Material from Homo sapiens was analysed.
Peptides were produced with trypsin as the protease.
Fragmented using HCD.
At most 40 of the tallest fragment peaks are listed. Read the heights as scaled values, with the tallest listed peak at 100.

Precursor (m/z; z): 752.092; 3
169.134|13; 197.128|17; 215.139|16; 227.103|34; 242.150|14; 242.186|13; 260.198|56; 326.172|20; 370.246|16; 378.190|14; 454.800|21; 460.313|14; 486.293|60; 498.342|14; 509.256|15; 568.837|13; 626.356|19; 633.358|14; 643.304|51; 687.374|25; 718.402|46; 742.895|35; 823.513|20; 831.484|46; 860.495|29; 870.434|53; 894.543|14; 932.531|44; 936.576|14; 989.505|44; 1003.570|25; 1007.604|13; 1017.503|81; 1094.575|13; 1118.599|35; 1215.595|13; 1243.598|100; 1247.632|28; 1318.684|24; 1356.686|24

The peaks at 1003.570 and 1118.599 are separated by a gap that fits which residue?
The gap is 115.029, which matches aspartate (D), residue mass 115.027.

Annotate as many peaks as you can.
y4 at 460.313, y6 at 718.402, y7 at 831.484, y8 at 932.531, y9 at 1003.570, y10 at 1118.599, y11 at 1247.632, y12 at 1318.684, b2 at 242.186, b3 at 370.246, b4 at 498.342, b7 at 823.513, b8 at 936.576, b10^2+ at 568.837, b11^2+ at 626.356, internal PVE at 326.172

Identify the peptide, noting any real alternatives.
KLQKPVEIAEDATLEETLVK - 0.98

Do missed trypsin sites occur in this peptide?
1 found, after K1.